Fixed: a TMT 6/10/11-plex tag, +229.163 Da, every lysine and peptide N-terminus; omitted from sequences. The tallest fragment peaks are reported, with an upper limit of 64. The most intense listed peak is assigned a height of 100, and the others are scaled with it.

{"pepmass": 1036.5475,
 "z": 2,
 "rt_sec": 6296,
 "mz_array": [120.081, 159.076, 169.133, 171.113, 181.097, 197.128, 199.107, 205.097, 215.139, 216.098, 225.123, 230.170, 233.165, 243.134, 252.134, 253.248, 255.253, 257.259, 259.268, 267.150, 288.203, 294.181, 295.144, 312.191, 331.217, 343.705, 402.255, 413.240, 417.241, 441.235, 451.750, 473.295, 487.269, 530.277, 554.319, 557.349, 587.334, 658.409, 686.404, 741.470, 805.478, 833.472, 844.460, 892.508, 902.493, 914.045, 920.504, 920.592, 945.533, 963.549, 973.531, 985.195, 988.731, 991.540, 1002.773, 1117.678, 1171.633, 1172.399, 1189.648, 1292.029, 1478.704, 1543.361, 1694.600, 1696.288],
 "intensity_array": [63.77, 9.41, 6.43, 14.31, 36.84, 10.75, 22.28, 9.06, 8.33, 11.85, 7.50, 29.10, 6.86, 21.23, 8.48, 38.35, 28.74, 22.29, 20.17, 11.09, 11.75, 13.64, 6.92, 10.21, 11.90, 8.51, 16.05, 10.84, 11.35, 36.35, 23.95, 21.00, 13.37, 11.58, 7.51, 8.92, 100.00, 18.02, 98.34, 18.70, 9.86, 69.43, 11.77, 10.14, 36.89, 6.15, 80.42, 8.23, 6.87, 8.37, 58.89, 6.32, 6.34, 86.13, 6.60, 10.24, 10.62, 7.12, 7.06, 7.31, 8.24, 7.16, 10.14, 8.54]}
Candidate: TAANVFSAPTLELFFGSA (99%)
Mods: only the fixed ones
Formula: C94[13C]4H147N20[15N]O28
Theoretical neutral mass: 2071.0829 Da
Matched intensity: 73%
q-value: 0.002
Source protein: Peroxisome assembly protein 22 (KIW84_057376, A0A9D4X341)
Ions assigned: 120.081: immonium F | 159.076: y2-H2O | 171.113: internal PT-CO | 181.097: internal PT-H2O | 197.128: internal TL-H2O | 199.107: internal PT | 205.097: internal FG | 215.139: internal TL | 216.098: y3-H2O | 225.123: internal LE-H2O | 230.170: tag ion | 243.134: internal LE | 267.150: internal FF-CO | 294.181: internal PTL-H2O | 295.144: internal FF | 312.191: internal PTL | 331.217: b1 | 402.255: b2 | 441.235: internal PTLE | 473.295: b3 | 554.319: internal PTLEL | 587.334: b4 | 658.409: a5 | 686.404: b5 | 805.478: a6 | 833.472: b6 | 892.508: a7 | 902.493: b7-H2O | 920.504: b7 | 963.549: a8 | 973.531: b8-H2O | 991.540: b8 | 1171.633: b10-H2O | 1189.648: b10

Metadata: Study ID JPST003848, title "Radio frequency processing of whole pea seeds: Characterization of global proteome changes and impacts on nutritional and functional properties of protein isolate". Organism of origin: Lathyrus oleraceus subsp. oleraceus. Sample conditions: material: seed protein isolate. Digestion of the proteins employed trypsin. The experiment used Q Exactive as its mass spectrometer.